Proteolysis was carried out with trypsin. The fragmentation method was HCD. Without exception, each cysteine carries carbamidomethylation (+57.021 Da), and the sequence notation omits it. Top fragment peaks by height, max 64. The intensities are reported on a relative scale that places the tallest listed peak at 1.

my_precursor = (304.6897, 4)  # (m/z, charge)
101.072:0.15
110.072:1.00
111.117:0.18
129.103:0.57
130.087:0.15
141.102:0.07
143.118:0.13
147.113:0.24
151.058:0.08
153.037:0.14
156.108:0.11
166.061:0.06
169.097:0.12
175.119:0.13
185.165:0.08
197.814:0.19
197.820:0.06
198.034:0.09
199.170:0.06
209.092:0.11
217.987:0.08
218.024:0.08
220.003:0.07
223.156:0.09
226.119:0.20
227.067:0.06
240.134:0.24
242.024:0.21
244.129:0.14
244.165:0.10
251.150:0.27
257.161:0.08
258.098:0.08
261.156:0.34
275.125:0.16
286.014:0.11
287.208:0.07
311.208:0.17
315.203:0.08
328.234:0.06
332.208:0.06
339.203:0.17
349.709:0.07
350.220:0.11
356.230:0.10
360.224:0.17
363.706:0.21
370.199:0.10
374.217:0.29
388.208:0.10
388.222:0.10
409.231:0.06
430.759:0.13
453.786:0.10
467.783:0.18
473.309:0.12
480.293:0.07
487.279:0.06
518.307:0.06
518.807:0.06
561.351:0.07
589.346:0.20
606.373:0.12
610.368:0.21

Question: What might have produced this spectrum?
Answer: KGAVLHHLVNK
Reliability: 99%

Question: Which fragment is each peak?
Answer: 110.072: H immonium, 129.103: y1-H2O+, 130.087: y1-NH3+, 147.113: y1+, 169.097: b2-NH3+, 223.156: int(LH-CO), 240.134: b3-NH3+, 244.129: y2-NH3+, 251.150: int(LH), 257.161: b3+, 261.156: y2+, 275.125: int(HH), 328.234: a4+, 339.203: b4-NH3+, 350.220: int(VLH), 356.230: b4+, 360.224: y3+, 363.706: b7-NH3++, 374.217: y6++, 388.208: int(LHH), 430.759: y7++, 473.309: y4+, 480.293: y8++, 487.279: int(VLHH), 589.346: b6-NH3+, 606.373: b6+, 610.368: y5+

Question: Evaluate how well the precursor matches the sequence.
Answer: We calculate m/z 304.6885, so the error is +4.0 ppm.